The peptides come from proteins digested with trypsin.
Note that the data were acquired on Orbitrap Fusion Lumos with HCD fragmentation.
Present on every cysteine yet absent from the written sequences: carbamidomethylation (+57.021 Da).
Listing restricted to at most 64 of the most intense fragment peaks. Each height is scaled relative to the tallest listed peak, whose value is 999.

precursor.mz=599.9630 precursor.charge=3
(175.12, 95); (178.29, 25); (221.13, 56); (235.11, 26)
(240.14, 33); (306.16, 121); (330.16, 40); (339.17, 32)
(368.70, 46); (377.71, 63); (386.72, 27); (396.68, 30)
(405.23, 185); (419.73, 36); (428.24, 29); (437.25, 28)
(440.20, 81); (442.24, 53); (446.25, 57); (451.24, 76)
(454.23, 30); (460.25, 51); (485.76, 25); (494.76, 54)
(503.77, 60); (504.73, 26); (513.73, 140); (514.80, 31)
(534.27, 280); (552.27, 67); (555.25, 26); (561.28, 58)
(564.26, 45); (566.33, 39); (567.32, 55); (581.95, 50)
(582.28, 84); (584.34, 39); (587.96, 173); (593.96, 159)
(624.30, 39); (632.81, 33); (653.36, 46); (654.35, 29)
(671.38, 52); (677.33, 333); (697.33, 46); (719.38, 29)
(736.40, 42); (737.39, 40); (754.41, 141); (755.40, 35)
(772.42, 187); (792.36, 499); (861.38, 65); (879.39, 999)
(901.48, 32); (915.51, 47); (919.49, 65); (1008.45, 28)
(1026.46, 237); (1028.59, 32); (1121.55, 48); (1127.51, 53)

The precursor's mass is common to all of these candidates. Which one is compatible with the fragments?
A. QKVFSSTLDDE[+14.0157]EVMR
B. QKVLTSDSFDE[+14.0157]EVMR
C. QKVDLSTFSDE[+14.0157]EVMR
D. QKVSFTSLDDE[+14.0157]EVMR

C

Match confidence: 90%
Peak identities: {"y1": 175.12, "int(FS)": 235.11, "b2-NH3": 240.14, "y2": 306.16, "y5-H2O(2+)": 330.16, "y5(2+)": 339.17, "b7-H2O(2+)": 377.71, "b7(2+)": 386.72, "y6(2+)": 396.68, "y3": 405.23, "y7(2+)": 440.20, "b8-H2O(2+)": 451.24, "b4-NH3": 454.23, "b8(2+)": 460.25, "b9-H2O(2+)": 494.76, "b9(2+)": 503.77, "y8-H2O(2+)": 504.73, "y8(2+)": 513.73, "y4": 534.27, "b10-H2O(2+)": 552.27, "y9-H2O(2+)": 555.25, "b10(2+)": 561.28, "y9(2+)": 564.26, "b5-H2O": 566.33, "b5-NH3": 567.32, "b5": 584.34, "prec-H2O(3+)": 593.96, "b11-NH3(2+)": 624.30, "b11(2+)": 632.81, "b6-H2O": 653.36, "b6-NH3": 654.35, "b6": 671.38, "y5": 677.33, "b12(2+)": 697.33, "b7-H2O": 754.41, "b7-NH3": 755.40, "b7": 772.42, "y6": 792.36, "y7-H2O": 861.38, "y7": 879.39, "b8-H2O": 901.48, "b8": 919.49, "y8-H2O": 1008.45, "y8": 1026.46, "b10": 1121.55, "y9": 1127.51}